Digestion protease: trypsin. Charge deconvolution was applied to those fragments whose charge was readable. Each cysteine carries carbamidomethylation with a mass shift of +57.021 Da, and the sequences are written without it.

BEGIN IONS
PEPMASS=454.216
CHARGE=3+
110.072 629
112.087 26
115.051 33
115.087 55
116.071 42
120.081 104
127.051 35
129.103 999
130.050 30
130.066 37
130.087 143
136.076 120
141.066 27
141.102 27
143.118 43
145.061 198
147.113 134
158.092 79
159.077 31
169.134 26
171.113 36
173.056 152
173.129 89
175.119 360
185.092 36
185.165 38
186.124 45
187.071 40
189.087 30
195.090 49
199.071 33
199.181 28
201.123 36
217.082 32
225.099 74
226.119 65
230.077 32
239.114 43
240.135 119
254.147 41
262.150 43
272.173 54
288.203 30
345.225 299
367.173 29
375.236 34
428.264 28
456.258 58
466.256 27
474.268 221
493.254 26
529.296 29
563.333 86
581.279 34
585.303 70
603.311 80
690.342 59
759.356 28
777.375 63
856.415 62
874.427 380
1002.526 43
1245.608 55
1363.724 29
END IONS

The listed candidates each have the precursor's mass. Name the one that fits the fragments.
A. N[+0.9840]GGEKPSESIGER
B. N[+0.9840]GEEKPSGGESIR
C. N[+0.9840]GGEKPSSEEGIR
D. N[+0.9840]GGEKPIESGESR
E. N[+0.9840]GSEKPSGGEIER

Candidate C.

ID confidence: 95%
Peak annotations: {"y1": 175.12, "y2": 288.20, "y3": 345.23, "y4": 474.27, "y5": 603.31, "y6": 690.34, "y7": 777.38, "y8": 874.43, "y9": 1002.53, "y12": 1245.61, "b2": 173.06, "b3": 230.08, "y1-NH3": 158.09, "y4-H2O": 456.26, "y5-H2O": 585.30, "y8-H2O": 856.42, "y9-NH3^2": 493.25, "a2": 145.06, "R-NH3 immonium": 112.09}